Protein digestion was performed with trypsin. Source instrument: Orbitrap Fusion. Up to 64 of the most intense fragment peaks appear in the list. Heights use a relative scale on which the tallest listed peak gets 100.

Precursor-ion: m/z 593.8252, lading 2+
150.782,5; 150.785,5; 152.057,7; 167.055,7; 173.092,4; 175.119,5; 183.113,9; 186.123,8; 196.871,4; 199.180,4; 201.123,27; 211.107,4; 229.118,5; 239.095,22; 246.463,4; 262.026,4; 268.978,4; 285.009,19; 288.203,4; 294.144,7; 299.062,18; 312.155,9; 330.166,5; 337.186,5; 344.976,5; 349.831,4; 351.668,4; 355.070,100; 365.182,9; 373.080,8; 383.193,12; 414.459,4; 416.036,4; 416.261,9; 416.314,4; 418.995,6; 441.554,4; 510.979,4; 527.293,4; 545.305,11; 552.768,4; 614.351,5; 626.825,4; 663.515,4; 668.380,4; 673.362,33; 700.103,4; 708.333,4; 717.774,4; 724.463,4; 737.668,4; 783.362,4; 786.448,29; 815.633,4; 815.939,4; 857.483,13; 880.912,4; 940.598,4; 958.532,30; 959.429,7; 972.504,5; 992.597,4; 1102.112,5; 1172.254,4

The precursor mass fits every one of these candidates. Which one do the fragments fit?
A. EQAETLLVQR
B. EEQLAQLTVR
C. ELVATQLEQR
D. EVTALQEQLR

D.

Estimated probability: 0.99
Annotated peaks: y1 at 175.119; a2 at 201.123; b2-18 at 211.107; b2 at 229.118; y2 at 288.203; b3-18 at 312.155; b3 at 330.166; y5^2+ at 337.186; b4-18 at 383.193; y3 at 416.261; y4-18 at 527.293; y4 at 545.305; y5 at 673.362; y6 at 786.448; y7 at 857.483; y8 at 958.532